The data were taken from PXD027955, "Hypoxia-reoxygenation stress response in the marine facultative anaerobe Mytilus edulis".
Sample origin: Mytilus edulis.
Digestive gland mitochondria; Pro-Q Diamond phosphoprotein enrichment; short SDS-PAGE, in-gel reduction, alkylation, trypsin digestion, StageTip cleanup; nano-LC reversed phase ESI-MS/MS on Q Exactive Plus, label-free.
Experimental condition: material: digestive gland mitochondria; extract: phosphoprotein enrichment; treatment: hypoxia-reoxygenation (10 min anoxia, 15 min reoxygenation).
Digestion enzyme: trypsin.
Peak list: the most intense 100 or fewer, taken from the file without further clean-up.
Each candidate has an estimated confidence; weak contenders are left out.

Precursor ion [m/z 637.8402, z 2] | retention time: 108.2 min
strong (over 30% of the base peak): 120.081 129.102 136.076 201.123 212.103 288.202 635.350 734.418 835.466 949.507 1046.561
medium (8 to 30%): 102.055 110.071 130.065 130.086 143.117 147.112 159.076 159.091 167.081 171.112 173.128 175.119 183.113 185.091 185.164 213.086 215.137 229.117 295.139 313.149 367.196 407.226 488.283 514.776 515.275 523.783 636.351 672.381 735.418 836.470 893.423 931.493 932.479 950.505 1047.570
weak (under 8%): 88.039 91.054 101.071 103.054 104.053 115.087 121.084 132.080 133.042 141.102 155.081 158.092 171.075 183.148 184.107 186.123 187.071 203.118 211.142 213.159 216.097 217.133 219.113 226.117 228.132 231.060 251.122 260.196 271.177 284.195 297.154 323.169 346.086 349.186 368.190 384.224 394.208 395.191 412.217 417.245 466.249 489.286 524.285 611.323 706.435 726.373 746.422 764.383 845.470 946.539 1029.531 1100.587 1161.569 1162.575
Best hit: IDPNTVFAEIR (prob. 99%)
PTMs: none; Error: -0.6 ppm; Bonds covered: 9 of 10; Source protein: non-specific serine/threonine protein kinase (MEDL_40619, A0A8S3TA27); Position in protein: 324-334; Protein's organism: Mytilus edulis; Observed mass: 1273.666 Da; Order taken from the database: I1-D2
Marked peaks:
88.039: imm(D)
102.055: imm(E)
120.081: imm(F)
121.084: imm(F) 13C
158.092: y1-NH3
175.119: y1
184.107: internal-PN-CO
185.091: internal-DP-CO
201.123: a2
212.103: internal-PN
213.086: internal-DP
216.097: internal-NT
219.113: internal-FA
229.117: b2
271.177: y2-NH3
288.202: y2
295.139: internal-PNT-H2O
313.149: internal-PNT
412.217: internal-PNTV
417.245: y3
466.249: y8-H2O 2+
488.283: y4
489.286: y4 13C
514.776: y9-H2O 2+
515.275: y9-NH3 2+
523.783: y9 2+
524.285: y9 2+ 13C
635.350: y5
636.351: y5 13C
734.418: y6
735.418: y6 13C
835.466: y7
836.470: y7 13C
931.493: y8-H2O
932.479: y8-NH3
949.507: y8
950.505: y8 13C
1029.531: y9-NH3
1046.561: y9
1047.570: y9 13C